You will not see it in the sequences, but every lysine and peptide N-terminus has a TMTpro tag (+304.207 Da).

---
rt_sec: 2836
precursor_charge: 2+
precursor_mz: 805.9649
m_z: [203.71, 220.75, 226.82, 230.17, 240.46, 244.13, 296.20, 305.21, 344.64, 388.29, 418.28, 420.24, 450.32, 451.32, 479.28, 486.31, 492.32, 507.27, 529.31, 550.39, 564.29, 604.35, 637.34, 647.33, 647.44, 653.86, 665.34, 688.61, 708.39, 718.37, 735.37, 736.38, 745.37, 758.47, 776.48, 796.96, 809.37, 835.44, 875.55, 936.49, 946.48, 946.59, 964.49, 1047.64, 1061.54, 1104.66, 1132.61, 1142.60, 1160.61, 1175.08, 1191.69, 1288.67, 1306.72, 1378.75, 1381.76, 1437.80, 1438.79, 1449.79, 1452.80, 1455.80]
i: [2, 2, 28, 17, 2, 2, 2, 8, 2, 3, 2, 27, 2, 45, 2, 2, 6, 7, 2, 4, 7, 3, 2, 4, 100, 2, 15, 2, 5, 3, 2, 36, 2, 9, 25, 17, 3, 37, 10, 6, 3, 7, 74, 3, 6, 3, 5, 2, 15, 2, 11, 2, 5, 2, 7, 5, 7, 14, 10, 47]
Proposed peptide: DSGTAVEPVK
Reliability: almost certain, 99%
Calculated mass: 1609.9172 Da; Error: -1.2 ppm; Backbone bonds with an ion: 9 of 9; From protein: PilZ domain-containing protein (Bd3100, Q6MIQ1); Taxon: Bdellovibrio bacteriovorus; Measured neutral mass: 1609.915 Da; Residues whose order the peaks leave open: none
Ions assigned: 451.32 -> y(1) +K, 550.39 -> y(2) +V, 647.44 -> y(3) +P, 776.48 -> y(4) +E, 875.55 -> y(5) +V, 946.59 -> y(6) +A, 1047.64 -> y(7) +T, 1104.66 -> y(8) +G, 1191.69 -> y(9) +S, 420.24 -> b(1) +D, 507.27 -> b(2) +S, 564.29 -> b(3) +G, 665.34 -> b(4) +T, 736.38 -> b(5) +A, 835.44 -> b(6) +V, 964.49 -> b(7) +E, 1061.54 -> b(8) +P, 1160.61 -> b(9) +V, 758.47 -> y(4)-H2O, 647.33 -> b(4)-H2O, 718.37 -> b(5)-H2O, 946.48 -> b(7)-H2O, 1142.60 -> b(9)-H2O, 479.28 -> a(2), 637.34 -> a(4), 708.39 -> a(5), 936.49 -> a(7), 1132.61 -> a(9), 796.96 -> p-H2O++, 305.21 -> whole tag

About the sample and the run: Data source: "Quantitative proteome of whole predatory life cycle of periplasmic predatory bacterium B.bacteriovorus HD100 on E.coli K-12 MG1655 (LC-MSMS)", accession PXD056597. The sample derives from Bdellovibrio bacteriovorus HD100. Sample details: strain: HD100 and K-12 MG1655; material: cell pellet; genotype: wild type; medium: Ca/HEPES buffer. Proteins were cut into peptides with trypsin. Mass spectrometer used: Orbitrap Fusion Lumos.